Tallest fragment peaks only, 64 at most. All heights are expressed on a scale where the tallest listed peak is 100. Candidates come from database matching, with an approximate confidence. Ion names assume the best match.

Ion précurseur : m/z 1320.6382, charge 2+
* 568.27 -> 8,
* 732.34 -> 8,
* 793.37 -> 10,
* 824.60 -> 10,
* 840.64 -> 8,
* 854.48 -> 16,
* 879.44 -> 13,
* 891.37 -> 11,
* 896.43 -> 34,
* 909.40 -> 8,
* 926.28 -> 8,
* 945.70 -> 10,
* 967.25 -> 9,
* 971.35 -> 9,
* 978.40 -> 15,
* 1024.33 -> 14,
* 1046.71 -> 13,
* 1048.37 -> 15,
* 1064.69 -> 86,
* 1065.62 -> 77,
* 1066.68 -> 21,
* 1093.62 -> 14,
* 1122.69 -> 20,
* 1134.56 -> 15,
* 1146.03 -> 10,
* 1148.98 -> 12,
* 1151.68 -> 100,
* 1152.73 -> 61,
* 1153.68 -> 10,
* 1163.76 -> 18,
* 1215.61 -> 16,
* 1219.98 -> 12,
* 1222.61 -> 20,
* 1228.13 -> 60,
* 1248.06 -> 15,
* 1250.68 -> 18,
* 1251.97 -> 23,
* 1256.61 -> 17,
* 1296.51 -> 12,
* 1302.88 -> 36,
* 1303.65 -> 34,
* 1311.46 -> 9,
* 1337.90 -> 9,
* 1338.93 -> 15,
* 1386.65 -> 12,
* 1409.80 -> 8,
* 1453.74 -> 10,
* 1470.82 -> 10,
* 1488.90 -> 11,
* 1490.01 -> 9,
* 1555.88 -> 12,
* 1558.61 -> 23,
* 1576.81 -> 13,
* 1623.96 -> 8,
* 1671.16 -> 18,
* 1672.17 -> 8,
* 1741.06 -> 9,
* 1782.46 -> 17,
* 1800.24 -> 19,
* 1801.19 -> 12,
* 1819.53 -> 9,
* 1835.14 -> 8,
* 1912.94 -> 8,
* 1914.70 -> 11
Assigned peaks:
568.27	y5
824.60	b8-NH3
879.44	y9-NH3
896.43	y9
1046.71	y11-H2O
1064.69	y11
1134.56	y12-NH3
1151.68	y12
1152.73	y12+i
1215.61	b11-NH3
1228.13	y24²⁺
1250.68	y13
1337.90	y14
1555.88	y16
1576.81	b15
Suggested sequence: NAPLDSKDEN[+0.9840]FASVSPAGPSSVHNAK [good, 85%]
Mods: deamidation on N10
Molecular formula: C112H174N32O42
Calculated mass: 2639.2463 Da
Matched intensity: 39%
Protein's organism: Saccharomyces cerevisiae
Precursor neutral mass: 2639.262 Da
Stretches of unproven order: N1-A2, P3-N10, F11-A12, P16-A17, G18-S21, V22-K26

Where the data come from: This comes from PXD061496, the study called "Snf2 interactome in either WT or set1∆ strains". The sample derives from Saccharomyces cerevisiae. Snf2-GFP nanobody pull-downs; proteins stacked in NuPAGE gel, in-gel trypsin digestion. Digestion was done with trypsin. Spectra from Orbitrap Fusion. MS2 resolution: low (0.5 m/z tolerance).